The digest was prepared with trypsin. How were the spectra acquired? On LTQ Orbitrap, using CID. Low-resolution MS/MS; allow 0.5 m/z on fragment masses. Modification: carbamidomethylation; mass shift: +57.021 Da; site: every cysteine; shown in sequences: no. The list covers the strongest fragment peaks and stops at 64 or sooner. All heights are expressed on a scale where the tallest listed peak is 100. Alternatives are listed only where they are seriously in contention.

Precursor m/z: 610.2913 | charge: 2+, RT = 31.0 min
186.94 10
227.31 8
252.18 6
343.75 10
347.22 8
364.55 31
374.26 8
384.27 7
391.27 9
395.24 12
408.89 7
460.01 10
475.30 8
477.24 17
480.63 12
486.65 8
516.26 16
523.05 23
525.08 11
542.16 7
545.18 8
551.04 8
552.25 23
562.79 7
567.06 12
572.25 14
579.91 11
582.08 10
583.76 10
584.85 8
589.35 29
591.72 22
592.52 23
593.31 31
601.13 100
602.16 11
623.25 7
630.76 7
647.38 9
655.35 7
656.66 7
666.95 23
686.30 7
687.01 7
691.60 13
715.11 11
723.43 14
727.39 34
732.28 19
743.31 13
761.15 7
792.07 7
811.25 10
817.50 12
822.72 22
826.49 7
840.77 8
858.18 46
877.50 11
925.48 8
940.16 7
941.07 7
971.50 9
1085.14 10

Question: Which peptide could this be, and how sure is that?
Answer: FTLDGYGAYGR, 99%

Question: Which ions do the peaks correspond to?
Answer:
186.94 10 none
227.31 8 none
252.18 6 none
343.75 10 y(6)^2
347.22 8 none
364.55 31 none
374.26 8 none
384.27 7 none
391.27 9 none
395.24 12 y(3)
408.89 7 none
460.01 10 none
475.30 8 none
477.24 17 b(4)
480.63 12 none
486.65 8 none
516.26 16 b(5)-H2O
523.05 23 y(5)
525.08 11 none
542.16 7 none
545.18 8 none
551.04 8 none
552.25 23 none
562.79 7 none
567.06 12 none
572.25 14 none
579.91 11 none
582.08 10 none
583.76 10 none
584.85 8 none
589.35 29 none
591.72 22 none
592.52 23 none
593.31 31 none
601.13 100 p-H2O^2
602.16 11 none
623.25 7 none
630.76 7 none
647.38 9 none
655.35 7 none
656.66 7 none
666.95 23 none
686.30 7 y(6)
687.01 7 none
691.60 13 none
715.11 11 none
723.43 14 none
727.39 34 none
732.28 19 none
743.31 13 y(7)
761.15 7 none
792.07 7 none
811.25 10 none
817.50 12 none
822.72 22 none
826.49 7 none
840.77 8 none
858.18 46 y(8)
877.50 11 none
925.48 8 none
940.16 7 none
941.07 7 none
971.50 9 y(9)
1085.14 10 none

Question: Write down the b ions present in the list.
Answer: b4.

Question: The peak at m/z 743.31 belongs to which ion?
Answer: m/z 743.31 is assigned as y(7), that is, the last 7 residues (GYGAYGR), charge 1+.

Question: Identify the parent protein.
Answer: Outer membrane autotransporter barrel domain protein (Amuc_0687, B2UPY9), residues 857 to 867.

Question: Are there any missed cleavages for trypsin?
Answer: No missed sites.